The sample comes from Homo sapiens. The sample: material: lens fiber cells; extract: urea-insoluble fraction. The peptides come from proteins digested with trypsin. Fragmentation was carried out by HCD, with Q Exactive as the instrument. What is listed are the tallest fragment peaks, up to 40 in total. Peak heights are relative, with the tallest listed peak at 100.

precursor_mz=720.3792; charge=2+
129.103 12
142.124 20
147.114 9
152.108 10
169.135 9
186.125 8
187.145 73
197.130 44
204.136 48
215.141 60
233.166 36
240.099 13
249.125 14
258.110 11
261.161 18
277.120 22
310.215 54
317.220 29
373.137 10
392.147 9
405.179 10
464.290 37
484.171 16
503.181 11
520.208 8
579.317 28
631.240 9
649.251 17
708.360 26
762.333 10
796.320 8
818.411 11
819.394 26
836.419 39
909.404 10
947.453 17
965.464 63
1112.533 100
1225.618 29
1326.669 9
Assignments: 147.114 is y1, 204.136 is y2, 317.220 is y3, 464.290 is y4, 579.317 is y5, 708.360 is y6, 836.419 is y7, 965.464 is y8, 1112.533 is y9, 1225.618 is y10, 1326.669 is y11, 215.141 is b2, 129.103 is y1-H2O, 186.125 is y2-H2O, 818.411 is y7-H2O, 819.394 is y7-NH3, 947.453 is y8-H2O, 197.130 is b2-H2O, 310.215 is b3-H2O, 187.145 is a2, 233.166 is int IF-CO, 240.099 is int EQ-H2O, 249.125 is int FE-CO, 258.110 is int EQ, 261.161 is int IF, 277.120 is int FE, 373.137 is int QEN[Deamidated], 392.147 is int EN[Deamidated]F, 405.179 is int FEQ, 520.208 is int QEN[Deamidated]F
Leading candidate: LTIFEQEN[Deamidated]FLGK (0.99)
Modified residues: deamidation on N8 | Theoretical neutral mass: 1438.7344 Da | Bonds covered: 11 of 11 | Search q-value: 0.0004 | Neutral mass: 1438.744 Da